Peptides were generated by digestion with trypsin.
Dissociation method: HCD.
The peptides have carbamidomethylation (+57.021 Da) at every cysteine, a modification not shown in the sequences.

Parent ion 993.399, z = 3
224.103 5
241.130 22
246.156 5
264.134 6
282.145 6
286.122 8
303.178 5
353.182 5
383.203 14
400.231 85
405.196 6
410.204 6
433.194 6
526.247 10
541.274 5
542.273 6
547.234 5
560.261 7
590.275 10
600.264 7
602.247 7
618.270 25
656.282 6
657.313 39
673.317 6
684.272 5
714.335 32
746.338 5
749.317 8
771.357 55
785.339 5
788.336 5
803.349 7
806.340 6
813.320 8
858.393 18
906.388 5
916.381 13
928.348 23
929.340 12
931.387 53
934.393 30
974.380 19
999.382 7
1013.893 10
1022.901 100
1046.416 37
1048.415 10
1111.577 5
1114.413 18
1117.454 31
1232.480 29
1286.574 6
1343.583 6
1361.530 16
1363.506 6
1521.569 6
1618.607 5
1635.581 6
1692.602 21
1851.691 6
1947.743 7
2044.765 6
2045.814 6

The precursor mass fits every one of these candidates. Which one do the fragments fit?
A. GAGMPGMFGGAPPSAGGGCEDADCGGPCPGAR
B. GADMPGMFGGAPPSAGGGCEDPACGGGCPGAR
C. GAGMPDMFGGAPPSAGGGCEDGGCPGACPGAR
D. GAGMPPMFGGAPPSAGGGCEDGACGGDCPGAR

The answer is A. Looking at matched b and y ions, we get 24 for A, 4 for B, 4 for C and 4 for D.

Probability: 99%
Annotation: 246.156 -> y2; 264.134 -> int PPS-H2O; 282.145 -> int PPS; 286.122 -> int GMP; 303.178 -> y3; 353.182 -> int APPS; 383.203 -> y4-NH3; 400.231 -> y4; 410.204 -> int PPSAG; 433.194 -> int PGMF; 547.234 -> int PGMFGG; 560.261 -> y5; 602.247 -> b7; 657.313 -> y6; 714.335 -> y7; 749.317 -> b8; 771.357 -> y8; 806.340 -> b9; 916.381 -> b11-H2O; 931.387 -> y9; 934.393 -> b11; 974.380 -> y20++; 1013.893 -> y21-H2O++; 1022.901 -> y21++; 1046.416 -> y10; 1117.454 -> y11; 1232.480 -> y12; 1286.574 -> b15; 1343.583 -> b16; 1361.530 -> y13; 1521.569 -> y14; 1635.581 -> y16; 1692.602 -> y17; 1947.743 -> y20